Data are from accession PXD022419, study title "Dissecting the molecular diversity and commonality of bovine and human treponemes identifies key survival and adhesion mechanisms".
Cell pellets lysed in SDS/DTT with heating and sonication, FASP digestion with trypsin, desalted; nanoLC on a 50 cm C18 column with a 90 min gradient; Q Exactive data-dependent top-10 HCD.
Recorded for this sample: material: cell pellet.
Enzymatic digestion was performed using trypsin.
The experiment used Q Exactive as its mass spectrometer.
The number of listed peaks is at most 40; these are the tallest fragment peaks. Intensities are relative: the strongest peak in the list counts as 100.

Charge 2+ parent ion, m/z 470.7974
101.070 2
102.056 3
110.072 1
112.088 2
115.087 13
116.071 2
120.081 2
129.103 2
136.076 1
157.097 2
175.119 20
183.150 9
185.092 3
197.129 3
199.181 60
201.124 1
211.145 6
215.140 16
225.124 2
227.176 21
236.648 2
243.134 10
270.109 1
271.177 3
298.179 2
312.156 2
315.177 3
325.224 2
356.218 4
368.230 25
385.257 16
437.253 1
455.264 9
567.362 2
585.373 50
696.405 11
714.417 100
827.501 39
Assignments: y1 +R = 175.119; y3 +PI = 385.257; y4(2+) +S = 236.648; y5 +I = 585.373; y6 +E = 714.417; y7 +L = 827.501; b2 +IL = 227.176; b3 +E = 356.218; y2-NH3 = 271.177; y3-NH3 = 368.230; y4-NH3 = 455.264; y5-H2O = 567.362; y6-H2O = 696.405; a2 = 199.181; internal SP-CO = 157.097; internal PI-CO = 183.150; internal SP = 185.092; internal IS = 201.124; internal PI = 211.145; internal LE-CO = 215.140; internal LE-H2O = 225.124; internal LE = 243.134; internal ISP = 298.179; imm E = 102.056; imm R-NH3 = 112.088
First choice: ILEISPIR [99%]
PTMs: none
Molecular formula: C43H77N11O12
Mass error: +5.2 ppm
Explained intensity: 92%
Backbone bonds with an ion: 6 of 7
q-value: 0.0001
Order not shown by the fragments: P6-I7